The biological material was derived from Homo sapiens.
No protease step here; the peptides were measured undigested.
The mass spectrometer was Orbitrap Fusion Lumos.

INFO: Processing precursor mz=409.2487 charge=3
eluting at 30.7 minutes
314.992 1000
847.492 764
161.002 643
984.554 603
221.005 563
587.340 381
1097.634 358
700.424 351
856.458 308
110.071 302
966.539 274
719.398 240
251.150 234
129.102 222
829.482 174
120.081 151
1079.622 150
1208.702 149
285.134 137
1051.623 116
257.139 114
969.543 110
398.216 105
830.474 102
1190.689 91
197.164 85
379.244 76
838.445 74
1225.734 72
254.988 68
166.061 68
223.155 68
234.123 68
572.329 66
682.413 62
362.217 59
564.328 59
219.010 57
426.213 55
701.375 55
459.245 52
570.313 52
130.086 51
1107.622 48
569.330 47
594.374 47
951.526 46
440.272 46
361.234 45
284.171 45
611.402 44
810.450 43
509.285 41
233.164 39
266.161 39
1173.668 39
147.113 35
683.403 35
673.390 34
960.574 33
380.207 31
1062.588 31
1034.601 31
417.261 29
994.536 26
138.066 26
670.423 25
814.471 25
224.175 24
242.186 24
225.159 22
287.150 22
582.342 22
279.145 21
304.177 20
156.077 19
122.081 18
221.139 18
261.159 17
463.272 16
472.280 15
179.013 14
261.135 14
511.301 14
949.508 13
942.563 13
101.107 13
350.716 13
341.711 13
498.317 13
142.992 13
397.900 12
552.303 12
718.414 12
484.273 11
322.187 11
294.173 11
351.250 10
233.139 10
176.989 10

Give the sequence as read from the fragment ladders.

Neutral precursor mass: 1224.724 Da, from m/z 409.2487 at charge 3+.

y ladder, read from the C-terminal end, beginning with water plus a proton (19.018):
y1 147.113: +128.095 = K
y2 284.171: +137.058 = H
y3 440.272: +156.101 = R
y4 587.340: +147.068 = F
y5 700.424: +113.084 = L/I
y6 847.492: +147.068 = F
y7 984.554: +137.062 = H
y8 1097.634: +113.080 = L/I
Intact peptide (MH+) less the final y ion: 128.10 = K

Stepping through the b ions from the N-terminus, beginning from a proton (1.007):
b2 242.186: +241.179 = a mass that would fit K + L/I
b3 379.244: +137.058 = H
b(n) 942.563: +563.319 = a gap, left open
b(n) 1079.622: +137.059 = H
Delta (MH+ - H2O - last b): 128.10 = K

The matched peptide reads KLHFIFRHK and has a calculated mass of 1224.724 Da. Caveat: nothing in these steps tells L from I.

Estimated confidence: confident, 99%
Matched peaks: 847.49 is y6 | 984.55 is y7 | 587.34 is y4 | 1097.63 is y8 | 700.42 is y5 | 110.07 is Imm-H | 129.10 is y1-H2O | 120.08 is Imm-F | 1079.62 is b8 | 1051.62 is a8 | 398.22 is LHF internal | 379.24 is b3 | 1225.73 is precursor | 362.22 is b3-NH3 | 564.33 is FIFR internal | 570.31 is y4-NH3 | 130.09 is y1-NH3 | 569.33 is y4-H2O | 440.27 is y3 | 361.23 is b3-H2O | 284.17 is y2 | 509.29 is b4-NH3 | 266.16 is y2-H2O | 147.11 is y1 | 683.40 is y5-NH3 | 1062.59 is b8-NH3 | 417.26 is IFR internal | 224.18 is b2-H2O | 242.19 is b2 | 225.16 is b2-NH3 | 463.27 is b7-NH3(2+) | 511.30 is LHFI internal | 942.56 is b7 | 101.11 is a1 | 350.72 is y5(2+) | 294.17 is y4(2+) | 351.25 is a3